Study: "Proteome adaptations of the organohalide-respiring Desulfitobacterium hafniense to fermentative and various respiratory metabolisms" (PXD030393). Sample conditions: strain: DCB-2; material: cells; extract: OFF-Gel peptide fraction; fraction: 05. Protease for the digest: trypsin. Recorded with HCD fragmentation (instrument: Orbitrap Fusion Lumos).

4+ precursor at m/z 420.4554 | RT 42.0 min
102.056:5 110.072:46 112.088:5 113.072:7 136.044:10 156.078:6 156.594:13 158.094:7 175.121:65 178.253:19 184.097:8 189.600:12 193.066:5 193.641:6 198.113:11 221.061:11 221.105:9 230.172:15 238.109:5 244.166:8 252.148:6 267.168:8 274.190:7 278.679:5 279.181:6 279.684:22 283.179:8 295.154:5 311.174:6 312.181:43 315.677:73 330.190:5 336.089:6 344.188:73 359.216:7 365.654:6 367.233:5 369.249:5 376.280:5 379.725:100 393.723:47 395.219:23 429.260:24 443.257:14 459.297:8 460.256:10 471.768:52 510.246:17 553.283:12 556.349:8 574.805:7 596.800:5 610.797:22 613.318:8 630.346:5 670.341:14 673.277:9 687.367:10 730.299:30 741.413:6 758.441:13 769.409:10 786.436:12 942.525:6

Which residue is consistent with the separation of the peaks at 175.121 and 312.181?
Difference 137.060, in line with histidine (H) (residue mass 137.059).

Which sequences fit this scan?
(tmt)-REDGVVGM(diox)DM(ox)HR
Estimated confidence: 0.90

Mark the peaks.
y1 +R at 175.121; y2 +H at 312.181; y2++ at 156.594; b1++ +(tmt)-R at 193.641; b3 +ED at 630.346; b3++ at 315.677; b4 +G at 687.367; b4++ at 344.188; b5 +V at 786.436; b5++ at 393.723; b6++ +V at 443.257; b7 +G at 942.525; b7++ at 471.768; b8++ +M(diox) at 553.283; b9++ +D at 610.797; y1-NH3 at 158.094; y2-NH3 at 295.154; y3-CH4SO at 395.219; y4-CH4SO at 510.246; y5-CH4SO at 673.277; y6-CH4SO at 730.299; b3-NH3 at 613.318; b4-NH3 at 670.341; b5-NH3 at 769.409; a5 at 758.441; GM(diox)-CO internal at 193.066; GM(diox) internal at 221.061; GM(diox)D internal at 336.089; imm E at 102.056; imm H at 110.072; imm R-NH3 at 112.088; tag ion at 230.172

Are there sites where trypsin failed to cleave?
1 missed: after R1.

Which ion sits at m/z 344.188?
m/z 344.188 is b4++: the first 4 residues (REDG), charge 2+.

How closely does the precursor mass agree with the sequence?
Referenced to the computed m/z of 420.4514, the error is +9.5 ppm.